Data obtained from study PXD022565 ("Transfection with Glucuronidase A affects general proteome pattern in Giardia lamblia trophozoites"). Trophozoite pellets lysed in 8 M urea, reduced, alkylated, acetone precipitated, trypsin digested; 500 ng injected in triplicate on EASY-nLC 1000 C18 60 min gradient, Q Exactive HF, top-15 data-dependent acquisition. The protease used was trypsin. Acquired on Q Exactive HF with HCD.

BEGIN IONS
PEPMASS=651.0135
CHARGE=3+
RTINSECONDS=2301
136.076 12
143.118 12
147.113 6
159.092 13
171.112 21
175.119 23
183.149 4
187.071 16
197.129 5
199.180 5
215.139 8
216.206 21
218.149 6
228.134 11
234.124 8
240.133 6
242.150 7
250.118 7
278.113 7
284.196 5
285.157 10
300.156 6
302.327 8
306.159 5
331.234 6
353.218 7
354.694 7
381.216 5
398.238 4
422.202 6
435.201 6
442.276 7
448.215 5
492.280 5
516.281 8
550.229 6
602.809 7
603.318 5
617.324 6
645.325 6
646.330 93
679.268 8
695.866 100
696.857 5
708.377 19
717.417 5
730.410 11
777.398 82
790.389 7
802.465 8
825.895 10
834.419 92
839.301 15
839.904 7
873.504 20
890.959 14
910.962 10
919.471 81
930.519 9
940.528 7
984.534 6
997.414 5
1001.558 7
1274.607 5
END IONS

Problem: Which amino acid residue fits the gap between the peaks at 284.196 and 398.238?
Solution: Gap 114.042: asparagine (N), residue mass 114.043.

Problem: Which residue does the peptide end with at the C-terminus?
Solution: Arginine, R.

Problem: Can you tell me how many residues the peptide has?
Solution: Peptide length = 17 residues.

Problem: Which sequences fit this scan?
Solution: IGLNYVSC[Carbamidomethyl]SPYRVPVAR - secure, 99%

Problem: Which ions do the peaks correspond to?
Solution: 175.119 -> y1; 442.276 -> y4; 602.809 -> y10^2+; 646.330 -> y11^2+; 695.866 -> y12^2+; 777.398 -> y13^2+; 834.419 -> y14^2+; 890.959 -> y15^2+; 919.471 -> y16^2+; 171.112 -> b2; 284.196 -> b3; 398.238 -> b4; 940.528 -> y8-17; 910.962 -> y16-17^2+; 381.216 -> b4-17; 143.118 -> a2; 197.129 -> int(VP); 228.134 -> int(LN); 250.118 -> int(NY-28); 278.113 -> int(NY); 285.157 -> int(GLN); 448.215 -> int(GLNY); 136.076 -> immonium Y
Apparently also in the isolation window: DALQATEQIIAK [z=2] - 147.113 -> y1; 187.071 -> b2; 218.149 -> y2; 300.156 -> b3; 331.234 -> y3; 802.465 -> y7; 873.504 -> y8; 1001.558 -> y9